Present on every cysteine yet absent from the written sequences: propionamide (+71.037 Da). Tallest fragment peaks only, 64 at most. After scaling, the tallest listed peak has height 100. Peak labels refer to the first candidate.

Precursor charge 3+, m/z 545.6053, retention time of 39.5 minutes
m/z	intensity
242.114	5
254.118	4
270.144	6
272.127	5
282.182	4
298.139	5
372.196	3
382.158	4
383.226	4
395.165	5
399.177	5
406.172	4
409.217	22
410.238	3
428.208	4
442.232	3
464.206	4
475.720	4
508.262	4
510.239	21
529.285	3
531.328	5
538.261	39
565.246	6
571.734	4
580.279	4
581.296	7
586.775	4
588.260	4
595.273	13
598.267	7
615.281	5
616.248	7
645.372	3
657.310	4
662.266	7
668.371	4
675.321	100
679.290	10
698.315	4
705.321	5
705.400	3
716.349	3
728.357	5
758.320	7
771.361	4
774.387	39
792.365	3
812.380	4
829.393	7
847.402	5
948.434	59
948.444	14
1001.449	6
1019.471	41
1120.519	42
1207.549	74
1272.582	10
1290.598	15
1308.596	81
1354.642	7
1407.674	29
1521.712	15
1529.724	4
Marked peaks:
  409.217 y3 +FSR
  538.261 y4 +E
  675.321 y5 +H
  774.387 y6 +V
  948.434 y7 +C
  1019.471 y8 +A
  510.239 y8++
  1120.519 y9 +T
  1207.549 y10 +S
  1308.596 y11 +T
  1407.674 y12 +V
  1521.712 y13 +N
  657.310 y5-H2O
  595.273 y10-H2O++
  1290.598 y11-H2O
  410.238 b4-H2O
Top hit: INVTSTACVHEFSR
Reliability: 99%
PTMs: only the fixed ones
Calculated monoisotopic mass: 1633.7882 Da
Intensity explained: 71%
Cleavages seen: 11 of 13
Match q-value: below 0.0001
Measured neutral mass: 1633.794 Da

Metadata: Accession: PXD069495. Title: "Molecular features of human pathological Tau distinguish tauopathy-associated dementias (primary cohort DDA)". The sample was sourced from Homo sapiens. Sample conditions: material: cerebral cortex; clinical group: chronic traumatic encephalopathy; extract: sarkosyl-insoluble fraction. Protease used: trypsin. Analysis was carried out on timsTOF Pro.